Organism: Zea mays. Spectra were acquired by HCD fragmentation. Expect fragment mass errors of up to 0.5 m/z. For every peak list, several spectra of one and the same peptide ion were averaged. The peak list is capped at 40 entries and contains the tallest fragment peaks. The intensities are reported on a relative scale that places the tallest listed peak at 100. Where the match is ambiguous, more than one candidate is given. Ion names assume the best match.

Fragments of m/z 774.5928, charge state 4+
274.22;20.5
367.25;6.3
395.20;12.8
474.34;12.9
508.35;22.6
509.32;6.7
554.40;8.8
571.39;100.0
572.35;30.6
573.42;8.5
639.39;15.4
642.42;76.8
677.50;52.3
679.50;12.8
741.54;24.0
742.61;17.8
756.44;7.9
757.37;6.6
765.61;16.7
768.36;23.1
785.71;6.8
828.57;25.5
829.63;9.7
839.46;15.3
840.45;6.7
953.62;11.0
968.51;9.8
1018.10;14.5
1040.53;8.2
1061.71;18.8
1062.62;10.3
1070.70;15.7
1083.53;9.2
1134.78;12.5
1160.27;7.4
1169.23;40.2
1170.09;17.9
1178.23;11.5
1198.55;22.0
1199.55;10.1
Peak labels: y2 = 274.22; y4 = 474.34; y5 = 571.39; y6 = 642.42; y7 = 741.54; y8 = 828.57; b4 = 395.20; b5 = 508.35; b6 = 639.39; b7 = 768.36; b8 = 839.46; b9 = 968.51; b10 = 1083.53; b11 = 1198.55; b20++ = 1070.70; b21++ = 1134.78; b22++ = 1178.23; b22+++ = 785.71; y5-NH3 = 554.40; b18-H2O++ = 953.62; b19-H2O++ = 1018.10; b20-H2O++ = 1061.71; b22-H2O++ = 1169.23; a4 = 367.25; b5 isotope = 509.32; y5 isotope = 572.35; y8 isotope = 829.63; b8 isotope = 840.45; b11 isotope = 1199.55
Top candidate: AADHIMEAEDDVDAEHSSESQSVAPAEVR
Match probability: 0.99
Chemical formula: C125H195N37O53S | Theoretical neutral mass: 3094.3422 Da | Residues the ladder does not order: A1-H4, V12-S20, A26-E27, V28-R29